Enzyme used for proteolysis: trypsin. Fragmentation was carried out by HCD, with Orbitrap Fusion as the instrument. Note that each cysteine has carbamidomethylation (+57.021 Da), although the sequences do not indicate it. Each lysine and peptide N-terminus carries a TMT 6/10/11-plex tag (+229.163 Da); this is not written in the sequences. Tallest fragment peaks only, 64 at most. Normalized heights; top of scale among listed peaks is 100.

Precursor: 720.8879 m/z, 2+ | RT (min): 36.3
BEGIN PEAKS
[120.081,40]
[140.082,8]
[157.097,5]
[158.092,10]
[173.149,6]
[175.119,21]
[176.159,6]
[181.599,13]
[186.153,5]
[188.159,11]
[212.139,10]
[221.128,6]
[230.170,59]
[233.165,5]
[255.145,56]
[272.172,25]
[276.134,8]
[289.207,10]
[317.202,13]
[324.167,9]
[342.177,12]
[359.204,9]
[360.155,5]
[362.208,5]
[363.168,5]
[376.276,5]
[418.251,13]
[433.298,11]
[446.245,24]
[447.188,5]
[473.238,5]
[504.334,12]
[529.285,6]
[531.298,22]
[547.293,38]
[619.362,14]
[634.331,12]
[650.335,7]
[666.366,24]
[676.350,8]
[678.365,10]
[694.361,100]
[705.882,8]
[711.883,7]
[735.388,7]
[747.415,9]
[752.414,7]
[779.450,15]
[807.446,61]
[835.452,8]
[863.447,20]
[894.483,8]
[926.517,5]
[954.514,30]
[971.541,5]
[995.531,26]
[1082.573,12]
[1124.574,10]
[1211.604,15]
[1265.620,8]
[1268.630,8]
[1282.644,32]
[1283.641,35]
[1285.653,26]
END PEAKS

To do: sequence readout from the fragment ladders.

The precursor, m/z 720.8879 with charge state 2+, has neutral mass 1439.761 Da.

y series read C-terminus first; origin at water plus a proton (19.018):
y1 175.119: +156.101 = R
y2 272.172: +97.053 = P
y3 359.204: +87.032 = S
y5 634.331: +275.127 = tentatively F + Q, order unknown
y6 747.415: +113.084 = L/I
y7 894.483: +147.068 = F
y8 995.531: +101.048 = T
y9 1124.574: +129.043 = E
From the last y ion up to MH+: 316.19 = S with the terminal +229.16

We read the b series from the N-terminus, starting from a proton (1.007):
b1 317.202: +316.195 = S with the terminal +229.16
b2 446.245: +129.043 = E
b3 547.293: +101.048 = T
b4 694.361: +147.068 = F
b5 807.446: +113.085 = L/I
b6 954.514: +147.068 = F
b7 1082.573: +128.059 = Q
Step from the final b ion to the whole peptide (MH+ - H2O): 340.18 = an unread stretch

The peptide assignment is SETFIFQSPR, for which the calculated mass is 1439.761 Da. The steps do not tell L from I, so the letters chosen there are not shown by the ladders.

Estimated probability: 99%
Labelled peaks:
* 120.08 = imm. F
* 158.09 = y(1)-NH3
* 175.12 = y(1)
* 230.17 = intact tag
* 255.15 = y(2)-NH3
* 272.17 = y(2)
* 276.13 = internal FQ
* 289.21 = a(1)
* 317.20 = b(1)
* 342.18 = y(3)-NH3
* 359.20 = y(3)
* 362.21 = internal TFI
* 363.17 = internal FQS
* 418.25 = a(2)
* 446.25 = b(2)
* 529.29 = b(3)-H2O
* 547.29 = b(3)
* 634.33 = y(5)
* 666.37 = a(4)
* 676.35 = b(4)-H2O
* 694.36 = b(4)
* 711.88 = precursor-H2O^2
* 747.42 = y(6)
* 779.45 = a(5)
* 807.45 = b(5)
* 894.48 = y(7)
* 926.52 = a(6)
* 954.51 = b(6)
* 995.53 = y(8)
* 1082.57 = b(7)
* 1124.57 = y(9)
Likely co-fragmented peptide: VSDFGQMASGM[Oxidation]SVDAGK (3+, m/z 721.03): y(1) 376.28, y(2) 433.30, y(3) 504.33, b(3) 531.30, y(4) 619.36, b(4) 678.37, b(5) 735.39, b(6) 863.45